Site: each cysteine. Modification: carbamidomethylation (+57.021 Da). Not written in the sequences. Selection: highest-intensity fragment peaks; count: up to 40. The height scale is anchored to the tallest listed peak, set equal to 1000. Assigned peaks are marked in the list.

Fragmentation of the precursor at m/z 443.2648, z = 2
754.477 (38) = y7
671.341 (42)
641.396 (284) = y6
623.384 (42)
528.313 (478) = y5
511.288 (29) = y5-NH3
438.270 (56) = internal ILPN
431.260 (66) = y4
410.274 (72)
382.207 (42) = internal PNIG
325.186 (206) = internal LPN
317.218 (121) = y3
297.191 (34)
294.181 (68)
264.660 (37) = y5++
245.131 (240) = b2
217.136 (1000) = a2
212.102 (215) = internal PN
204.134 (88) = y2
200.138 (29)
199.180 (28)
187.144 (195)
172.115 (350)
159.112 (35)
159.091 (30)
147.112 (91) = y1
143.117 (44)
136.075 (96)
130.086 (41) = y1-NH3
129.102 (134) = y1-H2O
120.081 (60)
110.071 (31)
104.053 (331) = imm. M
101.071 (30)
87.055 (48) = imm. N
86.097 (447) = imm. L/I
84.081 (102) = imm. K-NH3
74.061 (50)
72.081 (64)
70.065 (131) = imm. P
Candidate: MILPNIGK - very strong
Calculated monoisotopic mass: 884.5154 Da
Precursor mass error: -0.4 ppm
Cleavages seen: 7 of 7
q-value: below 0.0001
Taxon: Mytilus edulis
Precursor neutral mass: 884.515 Da
Residues the ladder does not order: none

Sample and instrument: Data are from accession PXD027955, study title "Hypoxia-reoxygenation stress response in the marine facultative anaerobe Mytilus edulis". The sample was sourced from Mytilus edulis. The sample: material: digestive gland mitochondria; extract: phosphoprotein enrichment; treatment: normoxic control. Digestion protease: trypsin. The instrument was Q Exactive.